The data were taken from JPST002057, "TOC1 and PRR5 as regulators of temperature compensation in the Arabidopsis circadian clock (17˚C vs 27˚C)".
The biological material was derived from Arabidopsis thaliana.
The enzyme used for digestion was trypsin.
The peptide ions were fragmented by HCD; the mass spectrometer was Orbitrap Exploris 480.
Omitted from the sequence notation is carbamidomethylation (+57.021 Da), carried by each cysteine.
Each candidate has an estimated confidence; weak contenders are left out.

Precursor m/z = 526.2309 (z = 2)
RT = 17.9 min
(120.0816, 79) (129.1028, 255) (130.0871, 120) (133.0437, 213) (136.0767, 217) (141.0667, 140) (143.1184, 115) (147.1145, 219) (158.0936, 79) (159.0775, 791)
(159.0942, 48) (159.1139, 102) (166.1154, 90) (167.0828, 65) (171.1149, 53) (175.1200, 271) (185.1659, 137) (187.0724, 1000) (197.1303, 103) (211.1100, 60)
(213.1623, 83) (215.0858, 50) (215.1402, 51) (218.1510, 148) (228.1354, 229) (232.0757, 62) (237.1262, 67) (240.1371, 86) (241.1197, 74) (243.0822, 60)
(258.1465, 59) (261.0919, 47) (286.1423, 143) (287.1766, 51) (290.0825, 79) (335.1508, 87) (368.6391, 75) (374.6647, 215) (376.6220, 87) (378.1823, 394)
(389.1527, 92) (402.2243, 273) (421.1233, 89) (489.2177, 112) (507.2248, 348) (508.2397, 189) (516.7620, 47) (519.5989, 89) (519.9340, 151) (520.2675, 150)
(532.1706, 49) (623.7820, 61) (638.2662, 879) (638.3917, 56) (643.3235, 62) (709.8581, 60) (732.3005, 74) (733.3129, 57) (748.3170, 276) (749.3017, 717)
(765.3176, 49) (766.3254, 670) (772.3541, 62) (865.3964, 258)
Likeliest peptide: DAVQMECAK
Probability correct: 0.99
Chemical formula: C41H70N12O16S2
Observed mass: 1050.447 Da
Stretches of unproven order: D1-A2
Peak labels: 187.0724 is b2, 638.2662 is y5, 159.0775 is a2, 749.3017 is y6-17, 766.3254 is y6, 378.1823 is y3, 507.2248 is y4, 748.3170 is y6-18, 865.3964 is y7, 129.1028 is y1-18, 228.1354 is internal VQ, 147.1145 is y1, 374.6647 is y6-18^2, 133.0437 is immonium C(cam), 218.1510 is y2, 286.1423 is b3, 130.0871 is y1-17, 143.1184 is internal AV-28, 489.2177 is y4-18, 389.1527 is internal QME, 421.1233 is internal MEC, 290.0825 is internal EC, 232.0757 is internal CA, 243.0822 is internal ME-18, 258.1465 is a3, 171.1149 is internal AV, 261.0919 is internal ME